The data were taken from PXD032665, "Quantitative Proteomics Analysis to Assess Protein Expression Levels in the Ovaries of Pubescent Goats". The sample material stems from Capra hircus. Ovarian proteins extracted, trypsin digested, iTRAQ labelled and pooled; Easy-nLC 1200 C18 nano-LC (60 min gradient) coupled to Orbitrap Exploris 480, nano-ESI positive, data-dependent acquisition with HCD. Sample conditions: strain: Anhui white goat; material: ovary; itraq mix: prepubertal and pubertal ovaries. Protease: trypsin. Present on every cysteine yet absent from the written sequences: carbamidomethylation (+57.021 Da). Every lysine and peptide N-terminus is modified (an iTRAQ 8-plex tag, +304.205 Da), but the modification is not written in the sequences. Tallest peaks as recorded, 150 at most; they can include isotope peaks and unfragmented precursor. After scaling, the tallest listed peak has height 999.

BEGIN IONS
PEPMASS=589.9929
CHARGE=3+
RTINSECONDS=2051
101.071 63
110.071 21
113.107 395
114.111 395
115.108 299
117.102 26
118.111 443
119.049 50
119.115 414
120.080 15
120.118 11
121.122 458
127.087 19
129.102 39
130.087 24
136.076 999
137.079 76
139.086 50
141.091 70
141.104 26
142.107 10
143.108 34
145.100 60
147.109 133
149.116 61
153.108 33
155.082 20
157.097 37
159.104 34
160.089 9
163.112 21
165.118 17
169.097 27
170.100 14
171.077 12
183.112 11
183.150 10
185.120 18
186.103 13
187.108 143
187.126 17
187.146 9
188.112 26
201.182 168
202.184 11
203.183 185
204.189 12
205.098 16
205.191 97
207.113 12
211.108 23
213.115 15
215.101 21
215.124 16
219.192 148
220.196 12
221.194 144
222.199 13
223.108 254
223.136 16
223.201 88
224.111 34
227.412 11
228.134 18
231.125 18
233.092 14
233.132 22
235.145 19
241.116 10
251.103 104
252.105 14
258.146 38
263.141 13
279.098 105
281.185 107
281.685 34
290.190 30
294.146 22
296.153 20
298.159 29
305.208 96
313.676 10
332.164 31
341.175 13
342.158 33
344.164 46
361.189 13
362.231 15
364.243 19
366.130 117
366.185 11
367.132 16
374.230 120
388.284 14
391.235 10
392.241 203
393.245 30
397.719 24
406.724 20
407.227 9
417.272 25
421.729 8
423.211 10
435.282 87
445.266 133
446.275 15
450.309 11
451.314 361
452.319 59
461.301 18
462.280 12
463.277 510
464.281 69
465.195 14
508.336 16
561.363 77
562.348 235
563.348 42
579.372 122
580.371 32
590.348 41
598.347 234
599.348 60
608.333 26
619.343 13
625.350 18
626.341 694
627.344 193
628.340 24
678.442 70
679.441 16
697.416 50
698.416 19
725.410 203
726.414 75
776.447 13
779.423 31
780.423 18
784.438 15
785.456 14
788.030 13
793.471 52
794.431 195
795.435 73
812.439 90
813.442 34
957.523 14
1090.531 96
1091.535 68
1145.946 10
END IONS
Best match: SAYVSYDVQK
Match confidence: confident, 99%
Modifications: only the fixed ones
Monoisotopic mass: 1766.9664 Da
Cleavages seen: 9 of 9
Species: Capra hircus
Precursor neutral mass: 1766.957 Da
Order not shown by the fragments: none
Peak annotations:
101.071 → Q immonium
113.107 → reporter
114.111 → reporter
115.108 → reporter
117.102 → reporter
118.111 → reporter
119.115 → reporter
120.118 → reporter
121.122 → reporter
136.076 → Y immonium
137.079 → Y immonium isotope
169.097 → int VS-H2O
187.108 → int VS
188.112 → int VS isotope
215.101 → int DV
223.108 → int SY-CO
224.111 → int SY-CO isotope
228.134 → int VQ
233.092 → int SY-H2O
251.103 → int SY
252.105 → int SY isotope
279.098 → int YD
290.190 → y2^2+
305.208 → whole tag
364.243 → a1
366.130 → int SYD
367.132 → int SYD isotope
392.241 → b1
393.245 → b1 isotope
435.282 → a2
445.266 → b2-H2O
451.314 → y1
452.319 → y1 isotope
463.277 → b2
464.281 → b2 isotope
465.195 → int VSYD
561.363 → y2-H2O
562.348 → y2-NH3
563.348 → y2-NH3 isotope
579.372 → y2
580.371 → y2 isotope
598.347 → a3
599.348 → a3 isotope
608.333 → b3-H2O
626.341 → b3
627.344 → b3 isotope
678.442 → y3
679.441 → y3 isotope
697.416 → a4
698.416 → a4 isotope
725.410 → b4
726.414 → b4 isotope
776.447 → y4-NH3
793.471 → y4
794.431 → b5-H2O
795.435 → b5-H2O isotope
812.439 → b5
813.442 → b5 isotope
1090.531 → b7
1091.535 → b7 isotope